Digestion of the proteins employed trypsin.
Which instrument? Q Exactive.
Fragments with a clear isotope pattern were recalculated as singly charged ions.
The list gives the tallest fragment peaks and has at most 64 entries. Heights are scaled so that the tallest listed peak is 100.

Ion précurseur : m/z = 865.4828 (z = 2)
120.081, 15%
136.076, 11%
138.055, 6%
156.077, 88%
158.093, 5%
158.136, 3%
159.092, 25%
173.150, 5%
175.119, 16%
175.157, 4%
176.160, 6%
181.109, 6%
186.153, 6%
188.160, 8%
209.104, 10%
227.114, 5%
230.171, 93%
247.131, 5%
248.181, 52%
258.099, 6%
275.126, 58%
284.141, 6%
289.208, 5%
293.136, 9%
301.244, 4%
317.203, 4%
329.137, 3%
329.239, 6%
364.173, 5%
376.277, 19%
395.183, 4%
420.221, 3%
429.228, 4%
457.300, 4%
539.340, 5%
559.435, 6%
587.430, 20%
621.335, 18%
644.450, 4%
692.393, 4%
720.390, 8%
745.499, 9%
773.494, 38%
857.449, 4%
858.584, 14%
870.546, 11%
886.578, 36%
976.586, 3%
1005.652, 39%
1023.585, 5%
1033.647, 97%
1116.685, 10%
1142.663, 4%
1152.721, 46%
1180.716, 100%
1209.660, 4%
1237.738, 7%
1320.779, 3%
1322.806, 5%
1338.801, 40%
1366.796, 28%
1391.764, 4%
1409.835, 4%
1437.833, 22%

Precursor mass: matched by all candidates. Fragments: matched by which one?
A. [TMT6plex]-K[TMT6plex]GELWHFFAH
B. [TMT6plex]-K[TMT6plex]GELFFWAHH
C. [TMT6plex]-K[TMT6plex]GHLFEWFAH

B = [TMT6plex]-K[TMT6plex]GELFFWAHH.

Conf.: 99%
Fragment matches:
ion	m/z
b6	1180.72
b5	1033.65
tag ion	230.17
y1	156.08
y2-H2O	275.13
a6	1152.72
a7	1338.80
a5	1005.65
b3	773.49
b4	886.58
b7	1366.80
imm. W	159.09
b8	1437.83
b1	587.43
imm. F	120.08
a4	858.58
AH internal	209.10
a3	745.50
y2	293.14
a1	559.44
AH-CO internal	181.11
y3	364.17
WAH internal	395.18
a8	1409.84
b2	644.45